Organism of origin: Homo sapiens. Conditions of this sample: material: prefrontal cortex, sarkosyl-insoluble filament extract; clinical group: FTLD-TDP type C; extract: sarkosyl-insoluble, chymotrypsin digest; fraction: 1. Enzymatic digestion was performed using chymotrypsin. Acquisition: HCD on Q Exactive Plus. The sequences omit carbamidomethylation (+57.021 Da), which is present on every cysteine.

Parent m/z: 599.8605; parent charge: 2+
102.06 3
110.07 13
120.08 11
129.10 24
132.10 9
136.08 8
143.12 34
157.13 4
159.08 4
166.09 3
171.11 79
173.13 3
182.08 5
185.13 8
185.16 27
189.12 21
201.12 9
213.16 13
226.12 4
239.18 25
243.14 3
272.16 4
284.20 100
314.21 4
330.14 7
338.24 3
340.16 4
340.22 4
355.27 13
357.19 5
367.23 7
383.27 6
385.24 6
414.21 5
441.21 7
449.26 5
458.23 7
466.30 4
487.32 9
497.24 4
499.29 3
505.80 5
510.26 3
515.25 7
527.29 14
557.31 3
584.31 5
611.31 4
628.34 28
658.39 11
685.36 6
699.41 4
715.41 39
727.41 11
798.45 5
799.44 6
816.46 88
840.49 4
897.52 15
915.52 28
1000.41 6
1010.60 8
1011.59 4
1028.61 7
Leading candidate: VALVTGGNKGIGL 0.99
Elemental formula: C53H95N15O16 | Theoretical neutral mass: 1197.7081 Da | Intensity explained: 71% | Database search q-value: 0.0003 | From protein: Carbonyl reductase [NADPH] 1 (CBR1, P16152) | Organism: Homo sapiens | Neutral mass: 1197.706 Da | Termini: one end was not made by the enzyme
Peaks accounted for: y1+ = 132.10, a2+ = 143.12, int AL-CO = 157.13, int TG = 159.08, b2+ = 171.11, int VT-CO = 173.13, int AL = 185.13, int LV-CO = 185.16, y2+ = 189.12, int VT = 201.12, int LV = 213.16, int NK = 243.14, b3+ = 284.20, int LVT = 314.21, int TGGN = 330.14, a4+ = 355.27, int GGNK = 357.19, b4+ = 383.27, int ALVT = 385.24, b10++ = 449.26, b5-H2O+ = 466.30, y5+ = 487.32, b11++ = 505.80, y7+ = 658.39, y8+ = 715.41, y9-H2O+ = 798.45, y9+ = 816.46, b9+ = 840.49, b10+ = 897.52, y10+ = 915.52, b11+ = 1010.60, y11-NH3+ = 1011.59, y11+ = 1028.61